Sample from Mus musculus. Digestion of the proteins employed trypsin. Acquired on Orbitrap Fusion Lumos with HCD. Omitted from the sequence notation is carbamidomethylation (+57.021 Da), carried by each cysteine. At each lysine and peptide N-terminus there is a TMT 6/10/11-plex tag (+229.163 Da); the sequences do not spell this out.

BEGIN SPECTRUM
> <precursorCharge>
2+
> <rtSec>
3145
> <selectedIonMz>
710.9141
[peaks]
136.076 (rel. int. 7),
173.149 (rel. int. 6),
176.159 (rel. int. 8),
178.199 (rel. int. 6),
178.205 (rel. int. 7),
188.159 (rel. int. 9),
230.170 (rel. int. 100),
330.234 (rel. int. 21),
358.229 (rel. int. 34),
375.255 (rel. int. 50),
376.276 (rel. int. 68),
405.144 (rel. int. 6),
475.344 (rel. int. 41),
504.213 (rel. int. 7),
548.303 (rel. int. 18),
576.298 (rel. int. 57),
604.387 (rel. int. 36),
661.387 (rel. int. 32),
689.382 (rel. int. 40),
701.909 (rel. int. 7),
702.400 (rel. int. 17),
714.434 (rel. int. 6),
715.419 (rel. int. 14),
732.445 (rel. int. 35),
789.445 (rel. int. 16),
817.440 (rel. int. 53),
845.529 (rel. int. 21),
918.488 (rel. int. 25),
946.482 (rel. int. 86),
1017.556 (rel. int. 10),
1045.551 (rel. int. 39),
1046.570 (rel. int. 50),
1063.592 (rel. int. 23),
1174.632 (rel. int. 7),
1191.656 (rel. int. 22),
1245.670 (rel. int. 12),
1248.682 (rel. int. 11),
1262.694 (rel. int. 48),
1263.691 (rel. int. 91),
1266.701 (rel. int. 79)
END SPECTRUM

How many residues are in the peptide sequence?
7 amino acid residues.

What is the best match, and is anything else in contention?
QW[+31.9898]LQEVK
Estimated confidence: 90%

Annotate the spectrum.
230.170,intact tag
330.234,a1
358.229,b1
376.276,y1
475.344,y2
548.303,a2
576.298,b2
604.387,y3
661.387,a3
689.382,b3
701.909,parent-H2O++
702.400,parent-NH3++
714.434,y4-H2O
715.419,y4-NH3
732.445,y4
789.445,a4
817.440,b4
845.529,y5
918.488,a5
946.482,b5
1017.556,a6
1045.551,b6
1046.570,y6-NH3
1063.592,y6